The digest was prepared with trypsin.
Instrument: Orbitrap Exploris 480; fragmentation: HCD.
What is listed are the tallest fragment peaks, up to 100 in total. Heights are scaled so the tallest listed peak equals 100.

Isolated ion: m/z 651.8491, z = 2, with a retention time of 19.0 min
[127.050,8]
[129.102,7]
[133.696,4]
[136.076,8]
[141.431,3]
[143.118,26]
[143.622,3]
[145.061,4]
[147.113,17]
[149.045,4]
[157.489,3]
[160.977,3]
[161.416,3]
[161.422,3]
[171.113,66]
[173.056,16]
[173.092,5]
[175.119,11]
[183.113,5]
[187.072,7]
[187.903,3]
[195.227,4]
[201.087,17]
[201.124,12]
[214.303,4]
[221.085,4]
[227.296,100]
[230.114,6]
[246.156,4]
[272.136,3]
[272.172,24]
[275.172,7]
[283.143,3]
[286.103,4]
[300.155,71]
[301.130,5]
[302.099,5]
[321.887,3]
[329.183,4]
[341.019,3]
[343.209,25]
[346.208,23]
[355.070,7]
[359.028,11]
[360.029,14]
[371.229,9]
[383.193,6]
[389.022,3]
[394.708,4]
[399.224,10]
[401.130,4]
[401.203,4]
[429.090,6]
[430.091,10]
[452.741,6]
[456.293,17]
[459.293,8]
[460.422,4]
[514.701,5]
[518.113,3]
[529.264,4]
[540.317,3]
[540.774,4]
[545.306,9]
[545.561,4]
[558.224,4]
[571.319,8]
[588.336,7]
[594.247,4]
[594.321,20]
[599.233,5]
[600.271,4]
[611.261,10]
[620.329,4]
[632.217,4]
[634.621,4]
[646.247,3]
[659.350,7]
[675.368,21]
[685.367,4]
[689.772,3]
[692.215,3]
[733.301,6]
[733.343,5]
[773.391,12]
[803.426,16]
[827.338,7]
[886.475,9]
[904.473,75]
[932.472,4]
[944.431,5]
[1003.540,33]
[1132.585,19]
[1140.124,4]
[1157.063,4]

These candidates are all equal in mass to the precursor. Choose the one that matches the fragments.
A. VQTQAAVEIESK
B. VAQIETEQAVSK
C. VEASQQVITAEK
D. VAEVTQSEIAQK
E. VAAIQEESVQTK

Option: D; peptide: VAEVTQSEIAQK.

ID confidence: near certain, 99%
Fragment assignments:
- y1-H2O, 129.102
- a2, 143.118
- y1, 147.113
- b2, 171.113
- internal-AE-CO, 173.092
- internal-VT-H2O, 183.113
- internal-AE, 201.087
- internal-VT, 201.124
- internal-TQ, 230.114
- y2, 275.172
- b3, 300.155
- y3-NH3, 329.183
- y3, 346.208
- a4, 371.229
- b4, 399.224
- internal-AEVT, 401.203
- y8 2+, 452.741
- y4, 459.293
- y5, 588.336
- y6, 675.368
- y7, 803.426
- y8, 904.473
- y9, 1003.540
- y10, 1132.585